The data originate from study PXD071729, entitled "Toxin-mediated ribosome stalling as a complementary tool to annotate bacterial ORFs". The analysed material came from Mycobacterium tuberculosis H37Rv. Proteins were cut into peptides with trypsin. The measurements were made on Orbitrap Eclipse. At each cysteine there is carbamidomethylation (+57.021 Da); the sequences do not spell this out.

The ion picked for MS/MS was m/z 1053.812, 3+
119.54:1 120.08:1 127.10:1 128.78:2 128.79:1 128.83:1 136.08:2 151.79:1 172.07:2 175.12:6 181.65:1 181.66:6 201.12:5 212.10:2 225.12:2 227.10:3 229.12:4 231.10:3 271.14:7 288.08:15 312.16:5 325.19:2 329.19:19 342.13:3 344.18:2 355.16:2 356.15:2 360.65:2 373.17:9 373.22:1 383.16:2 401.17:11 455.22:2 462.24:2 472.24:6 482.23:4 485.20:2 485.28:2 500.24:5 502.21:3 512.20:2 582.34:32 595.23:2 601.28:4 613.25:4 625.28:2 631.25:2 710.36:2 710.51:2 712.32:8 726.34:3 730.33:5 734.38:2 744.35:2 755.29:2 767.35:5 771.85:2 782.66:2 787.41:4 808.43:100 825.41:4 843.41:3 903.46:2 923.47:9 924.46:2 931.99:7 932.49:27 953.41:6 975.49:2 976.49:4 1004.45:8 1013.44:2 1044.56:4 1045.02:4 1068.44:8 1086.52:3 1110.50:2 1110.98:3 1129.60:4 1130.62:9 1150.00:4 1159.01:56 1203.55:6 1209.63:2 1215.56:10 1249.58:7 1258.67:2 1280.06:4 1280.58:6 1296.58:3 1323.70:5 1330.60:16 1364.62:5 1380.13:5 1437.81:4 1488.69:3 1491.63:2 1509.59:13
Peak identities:
immonium Y	136.08
y1	175.12
internal VT	201.12
internal PE	227.10
internal DL	229.12
internal TE	231.10
b3	288.08
y3-NH3	312.16
y3	329.19
internal DPE	342.13
internal TEI	344.18
a4	373.17
b4-H2O	383.16
b4	401.17
a5	472.24
b5-H2O	482.23
y5	485.28
b5	500.24
y6	582.34
b6	601.28
b7-H2O	712.32
b7	730.33
internal PPDRWD	767.35
y8	808.43
b8-H2O	825.41
b8	843.41
y9	923.47
y17 2+	1004.45
y10	1086.52
y19 2+	1110.50
y20-H2O 2+	1150.00
y20 2+	1159.01
y21 2+	1215.56
y11	1249.58
y22 2+	1280.06
y23 2+	1330.60
y12	1364.62
y24 2+	1380.13
Best match: GDDLVTEIPPDRWDADDYYDPEPGVPGR 99%
Modified residues: none; Monoisotopic mass: 3158.4105 Da; Explained intensity: 65%; From protein: Probable multifunctional mycocerosic acid synthase membrane-associated Mas (mas, I6Y231); Location: 34-61; Order taken from the database: G1-D3, P10-D11, R12-D16, P21-E22, G24-V25, P26-G27